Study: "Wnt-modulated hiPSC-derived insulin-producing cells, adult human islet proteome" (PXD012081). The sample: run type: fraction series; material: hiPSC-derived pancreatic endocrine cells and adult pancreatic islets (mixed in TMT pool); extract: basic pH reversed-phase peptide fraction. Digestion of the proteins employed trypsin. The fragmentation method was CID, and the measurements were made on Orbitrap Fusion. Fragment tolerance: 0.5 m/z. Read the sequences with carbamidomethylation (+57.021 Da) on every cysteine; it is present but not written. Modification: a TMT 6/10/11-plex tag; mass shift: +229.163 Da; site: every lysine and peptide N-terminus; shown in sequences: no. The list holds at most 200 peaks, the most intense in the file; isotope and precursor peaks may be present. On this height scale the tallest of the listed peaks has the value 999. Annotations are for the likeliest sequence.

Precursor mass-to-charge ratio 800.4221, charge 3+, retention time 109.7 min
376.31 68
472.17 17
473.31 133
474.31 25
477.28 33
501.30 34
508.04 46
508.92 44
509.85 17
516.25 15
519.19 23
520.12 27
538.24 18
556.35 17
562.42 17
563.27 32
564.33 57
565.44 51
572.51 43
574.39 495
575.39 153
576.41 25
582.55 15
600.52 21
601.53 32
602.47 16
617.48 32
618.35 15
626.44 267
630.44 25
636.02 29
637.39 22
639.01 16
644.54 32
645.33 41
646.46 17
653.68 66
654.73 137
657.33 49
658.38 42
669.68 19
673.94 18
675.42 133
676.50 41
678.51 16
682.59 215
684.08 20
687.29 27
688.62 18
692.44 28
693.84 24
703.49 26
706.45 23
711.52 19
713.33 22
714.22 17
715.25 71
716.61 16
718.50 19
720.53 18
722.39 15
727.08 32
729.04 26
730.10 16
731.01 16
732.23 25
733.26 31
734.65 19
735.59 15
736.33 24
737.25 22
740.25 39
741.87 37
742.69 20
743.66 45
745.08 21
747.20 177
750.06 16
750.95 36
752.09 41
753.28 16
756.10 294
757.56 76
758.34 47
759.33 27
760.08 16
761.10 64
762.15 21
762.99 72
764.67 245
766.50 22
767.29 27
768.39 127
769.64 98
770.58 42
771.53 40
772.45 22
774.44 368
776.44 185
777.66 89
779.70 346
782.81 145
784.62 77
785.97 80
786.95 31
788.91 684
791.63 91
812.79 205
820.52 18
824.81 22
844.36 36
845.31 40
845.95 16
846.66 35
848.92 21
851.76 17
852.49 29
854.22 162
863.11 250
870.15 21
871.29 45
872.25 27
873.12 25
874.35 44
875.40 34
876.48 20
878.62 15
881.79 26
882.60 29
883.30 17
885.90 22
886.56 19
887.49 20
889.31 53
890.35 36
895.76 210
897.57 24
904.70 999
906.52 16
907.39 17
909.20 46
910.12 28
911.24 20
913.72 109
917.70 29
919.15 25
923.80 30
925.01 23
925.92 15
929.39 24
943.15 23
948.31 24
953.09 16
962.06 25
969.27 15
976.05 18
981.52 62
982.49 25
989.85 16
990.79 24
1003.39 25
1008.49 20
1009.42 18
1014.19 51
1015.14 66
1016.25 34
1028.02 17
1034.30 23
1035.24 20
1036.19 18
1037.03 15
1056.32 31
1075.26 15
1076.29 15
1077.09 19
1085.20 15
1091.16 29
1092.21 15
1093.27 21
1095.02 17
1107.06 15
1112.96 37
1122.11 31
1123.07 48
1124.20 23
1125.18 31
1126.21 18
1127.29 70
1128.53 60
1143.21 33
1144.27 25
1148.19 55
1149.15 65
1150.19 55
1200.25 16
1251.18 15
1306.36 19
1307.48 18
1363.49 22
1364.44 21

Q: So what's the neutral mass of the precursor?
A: It comes to 2398.244 Da, via (m/z − 1.00728) × 3.

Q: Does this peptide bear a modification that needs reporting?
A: No modification to report.

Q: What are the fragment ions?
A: 376.31 y1 +K, 477.28 y2 +T, 574.39 y3 +P, 675.42 y4 +T, 776.44 y5 +T, 501.30 b3 +AAE, 682.59 b12++, 756.10 b13++ +F, 863.11 b15++ +LT, 913.72 b16++ +T, 854.22 b15-H2O++, 904.70 b16-H2O++, 473.31 a3, 812.79 b14++ or y12-H2O++, 575.39 y3 M+1, 676.50 y4 M+1

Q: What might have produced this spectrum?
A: AAEAGGAEEQYGFLTTPTK
Match confidence: high